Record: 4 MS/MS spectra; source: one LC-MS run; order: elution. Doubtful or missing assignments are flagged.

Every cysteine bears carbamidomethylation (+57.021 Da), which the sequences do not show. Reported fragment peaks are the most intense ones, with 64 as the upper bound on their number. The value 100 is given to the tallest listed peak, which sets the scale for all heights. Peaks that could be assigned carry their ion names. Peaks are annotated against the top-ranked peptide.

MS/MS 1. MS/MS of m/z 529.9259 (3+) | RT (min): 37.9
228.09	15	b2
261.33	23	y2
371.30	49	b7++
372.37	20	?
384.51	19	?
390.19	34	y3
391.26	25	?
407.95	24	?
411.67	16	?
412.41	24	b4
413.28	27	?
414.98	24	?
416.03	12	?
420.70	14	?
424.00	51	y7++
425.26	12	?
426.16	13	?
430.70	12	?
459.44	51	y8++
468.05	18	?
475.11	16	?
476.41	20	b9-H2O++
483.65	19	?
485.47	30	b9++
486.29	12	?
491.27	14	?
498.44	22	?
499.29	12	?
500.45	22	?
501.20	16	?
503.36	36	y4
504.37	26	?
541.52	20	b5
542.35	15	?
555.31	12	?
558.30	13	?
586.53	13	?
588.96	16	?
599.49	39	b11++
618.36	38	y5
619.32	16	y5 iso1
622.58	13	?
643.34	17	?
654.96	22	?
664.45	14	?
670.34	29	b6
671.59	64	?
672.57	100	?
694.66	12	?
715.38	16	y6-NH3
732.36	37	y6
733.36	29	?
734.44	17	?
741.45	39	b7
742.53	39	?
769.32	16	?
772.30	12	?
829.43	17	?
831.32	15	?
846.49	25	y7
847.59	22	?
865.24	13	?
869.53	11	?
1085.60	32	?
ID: VQALEEANNDLENK selected as M+1, probability 90%

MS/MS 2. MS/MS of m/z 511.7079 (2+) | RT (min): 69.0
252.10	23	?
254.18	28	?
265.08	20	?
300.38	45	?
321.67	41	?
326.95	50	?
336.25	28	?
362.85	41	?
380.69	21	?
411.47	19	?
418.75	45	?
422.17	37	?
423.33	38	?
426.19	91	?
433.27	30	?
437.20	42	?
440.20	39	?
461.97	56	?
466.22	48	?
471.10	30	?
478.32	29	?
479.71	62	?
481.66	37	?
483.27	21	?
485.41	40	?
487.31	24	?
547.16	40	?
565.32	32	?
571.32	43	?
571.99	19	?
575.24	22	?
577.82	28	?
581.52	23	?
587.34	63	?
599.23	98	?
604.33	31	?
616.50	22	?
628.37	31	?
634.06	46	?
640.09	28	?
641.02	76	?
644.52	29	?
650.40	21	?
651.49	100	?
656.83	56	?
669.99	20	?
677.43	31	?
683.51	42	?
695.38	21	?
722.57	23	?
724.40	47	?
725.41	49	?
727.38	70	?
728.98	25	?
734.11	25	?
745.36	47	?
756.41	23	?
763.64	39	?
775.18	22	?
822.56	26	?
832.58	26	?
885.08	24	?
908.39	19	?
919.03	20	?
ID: none found

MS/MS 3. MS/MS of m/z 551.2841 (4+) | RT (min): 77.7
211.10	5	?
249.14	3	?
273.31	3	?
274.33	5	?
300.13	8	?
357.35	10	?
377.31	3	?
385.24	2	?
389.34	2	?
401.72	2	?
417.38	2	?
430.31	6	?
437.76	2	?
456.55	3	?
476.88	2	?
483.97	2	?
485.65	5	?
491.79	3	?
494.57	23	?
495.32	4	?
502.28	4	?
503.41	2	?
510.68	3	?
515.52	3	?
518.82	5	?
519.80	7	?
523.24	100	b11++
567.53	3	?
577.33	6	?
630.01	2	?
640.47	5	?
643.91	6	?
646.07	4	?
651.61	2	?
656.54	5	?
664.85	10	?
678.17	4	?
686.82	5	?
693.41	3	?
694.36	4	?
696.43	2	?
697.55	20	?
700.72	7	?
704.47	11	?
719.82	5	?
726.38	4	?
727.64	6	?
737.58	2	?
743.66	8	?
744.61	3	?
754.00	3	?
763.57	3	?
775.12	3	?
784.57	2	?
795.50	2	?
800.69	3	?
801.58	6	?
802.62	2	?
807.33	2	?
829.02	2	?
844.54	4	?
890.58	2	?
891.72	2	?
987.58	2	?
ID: NEDSGPSGSVDLPLTSTLTALK, probability 50%

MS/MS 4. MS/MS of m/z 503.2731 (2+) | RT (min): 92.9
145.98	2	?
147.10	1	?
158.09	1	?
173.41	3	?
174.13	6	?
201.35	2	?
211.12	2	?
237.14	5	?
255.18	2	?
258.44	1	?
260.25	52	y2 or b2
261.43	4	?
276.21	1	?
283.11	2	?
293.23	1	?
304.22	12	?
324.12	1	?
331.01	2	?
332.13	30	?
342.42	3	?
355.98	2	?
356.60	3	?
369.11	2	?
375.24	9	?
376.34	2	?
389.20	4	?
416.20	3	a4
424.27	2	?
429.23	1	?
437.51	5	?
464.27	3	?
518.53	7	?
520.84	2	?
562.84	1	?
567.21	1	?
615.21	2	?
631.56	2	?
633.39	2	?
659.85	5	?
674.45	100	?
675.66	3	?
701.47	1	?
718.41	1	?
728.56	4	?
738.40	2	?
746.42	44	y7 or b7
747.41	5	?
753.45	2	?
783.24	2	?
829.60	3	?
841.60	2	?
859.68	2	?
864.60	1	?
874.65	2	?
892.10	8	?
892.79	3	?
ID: MQAINTSIK, probability 50%; alternatively SSISIAWNK, probability 5%
The evidence is split between these peptides.

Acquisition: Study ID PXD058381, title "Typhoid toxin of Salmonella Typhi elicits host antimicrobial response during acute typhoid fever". Sample organism: Homo sapiens. Experimental condition: material: blood plasma, immunodepleted of 14 abundant proteins. Cleaved with trypsin. Acquired on LTQ Orbitrap Elite with CID. Low-resolution MS/MS; allow 0.5 m/z on fragment masses.